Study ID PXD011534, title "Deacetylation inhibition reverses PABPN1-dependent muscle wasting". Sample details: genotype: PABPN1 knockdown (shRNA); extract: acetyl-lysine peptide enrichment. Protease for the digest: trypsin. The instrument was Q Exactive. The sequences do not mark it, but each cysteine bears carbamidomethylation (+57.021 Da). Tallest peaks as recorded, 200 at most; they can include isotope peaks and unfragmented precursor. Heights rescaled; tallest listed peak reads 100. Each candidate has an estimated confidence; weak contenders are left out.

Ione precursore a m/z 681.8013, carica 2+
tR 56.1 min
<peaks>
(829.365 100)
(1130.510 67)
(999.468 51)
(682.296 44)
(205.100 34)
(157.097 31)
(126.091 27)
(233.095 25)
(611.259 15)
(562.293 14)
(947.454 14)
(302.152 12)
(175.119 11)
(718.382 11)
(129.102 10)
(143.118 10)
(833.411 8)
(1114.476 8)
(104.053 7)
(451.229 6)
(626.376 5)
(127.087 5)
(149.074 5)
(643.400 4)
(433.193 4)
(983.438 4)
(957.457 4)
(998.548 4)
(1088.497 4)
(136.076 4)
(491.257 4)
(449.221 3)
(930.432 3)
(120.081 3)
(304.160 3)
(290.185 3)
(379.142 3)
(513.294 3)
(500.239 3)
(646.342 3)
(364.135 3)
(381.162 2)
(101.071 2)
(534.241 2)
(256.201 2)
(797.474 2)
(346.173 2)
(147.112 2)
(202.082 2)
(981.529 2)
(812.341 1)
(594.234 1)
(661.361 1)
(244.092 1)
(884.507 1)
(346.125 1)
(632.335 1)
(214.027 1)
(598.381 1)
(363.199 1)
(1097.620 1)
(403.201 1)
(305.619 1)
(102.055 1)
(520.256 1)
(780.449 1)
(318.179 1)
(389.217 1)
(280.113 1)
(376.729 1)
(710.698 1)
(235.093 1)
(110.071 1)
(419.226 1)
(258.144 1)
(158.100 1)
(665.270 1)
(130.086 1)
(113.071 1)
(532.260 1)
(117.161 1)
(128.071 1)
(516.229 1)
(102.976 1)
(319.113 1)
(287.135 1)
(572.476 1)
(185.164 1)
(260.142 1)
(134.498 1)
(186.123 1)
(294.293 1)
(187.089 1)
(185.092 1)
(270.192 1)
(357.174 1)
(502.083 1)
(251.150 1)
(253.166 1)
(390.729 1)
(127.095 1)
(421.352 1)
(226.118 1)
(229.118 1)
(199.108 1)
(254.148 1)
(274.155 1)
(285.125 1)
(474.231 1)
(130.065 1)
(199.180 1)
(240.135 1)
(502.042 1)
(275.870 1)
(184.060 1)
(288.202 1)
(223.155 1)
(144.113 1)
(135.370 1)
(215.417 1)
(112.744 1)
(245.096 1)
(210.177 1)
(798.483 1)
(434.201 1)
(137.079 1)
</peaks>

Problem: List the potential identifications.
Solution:
1) TMMK[Acetyl]FACFER (secure, 99%)

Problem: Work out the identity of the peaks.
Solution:
175.12  y1+
304.16  y2+
451.23  y3+
611.26  y4+
829.37  y6+
999.47  y7+
500.24  y7++
1130.51  y8+
233.10  b2+
364.14  b3+
534.24  b4+
287.14  y2-NH3+
594.23  y4-NH3+
665.27  y5-NH3+
812.34  y6-NH3+
346.13  b3-H2O+
516.23  b4-H2O+
205.10  a2+
274.16  internal MK[Acetyl]-CO
290.19  internal K[Acetyl]F-CO
302.15  internal MK[Acetyl]
318.18  internal K[Acetyl]F
379.14  internal FAC
389.22  internal K[Acetyl]FA
433.19  internal MMK[Acetyl]
449.22  internal MK[Acetyl]F
520.26  internal MK[Acetyl]FA
102.06  imm. E
104.05  imm. M
120.08  imm. F
126.09  imm. K(ac)-NH3
143.12  imm. K(ac)
127.10  imm. K(ac)-NH3 iso1

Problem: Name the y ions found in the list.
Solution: y1, y2, y3, y4, y6, y7 and y8.